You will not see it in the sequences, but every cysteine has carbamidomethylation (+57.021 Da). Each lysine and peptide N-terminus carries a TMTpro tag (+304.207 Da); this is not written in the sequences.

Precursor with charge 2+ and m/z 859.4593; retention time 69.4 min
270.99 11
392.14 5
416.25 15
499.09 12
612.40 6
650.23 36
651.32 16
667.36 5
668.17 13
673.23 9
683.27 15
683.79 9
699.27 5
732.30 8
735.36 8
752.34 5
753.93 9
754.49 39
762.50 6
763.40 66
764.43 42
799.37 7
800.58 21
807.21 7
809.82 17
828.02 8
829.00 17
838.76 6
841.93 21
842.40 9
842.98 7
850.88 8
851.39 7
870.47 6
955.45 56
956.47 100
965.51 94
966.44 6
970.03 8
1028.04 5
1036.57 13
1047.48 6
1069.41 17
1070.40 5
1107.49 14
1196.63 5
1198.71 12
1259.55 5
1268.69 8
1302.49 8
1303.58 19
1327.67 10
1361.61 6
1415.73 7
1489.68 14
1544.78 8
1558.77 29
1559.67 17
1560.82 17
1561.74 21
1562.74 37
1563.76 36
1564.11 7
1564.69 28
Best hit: SEEIPPMVDQIR 0.90
Mods: only the fixed ones
Formula: C68[13C]7H125N17[15N]2O24S
Calculated mass: 1716.9041 Da
Mass error: -0.0 ppm
Explained intensity: 24%
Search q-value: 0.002
Precursor neutral mass: 1716.904 Da
Order taken from the database: P5-D9, Q10-R12
Peak labels:
| m/z | ion |
|---|---|
| 392.14 | b1 |
| 416.25 | y3 |
| 612.40 | y5-H2O |
| 650.23 | b3 |
| 651.32 | b3 iso1 |
| 735.36 | a4 |
| 763.40 | b4 |
| 764.43 | b4 iso1 |
| 842.40 | b5-H2O |
| 955.45 | y8 |
| 1302.49 | b9 |

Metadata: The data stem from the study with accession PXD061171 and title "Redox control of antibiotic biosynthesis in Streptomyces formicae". The sample under study is from Streptomyces formicae. The proteins had been digested by trypsin. How were the spectra acquired? On Orbitrap Eclipse, using CID. Low-resolution MS/MS; allow 0.5 m/z on fragment masses.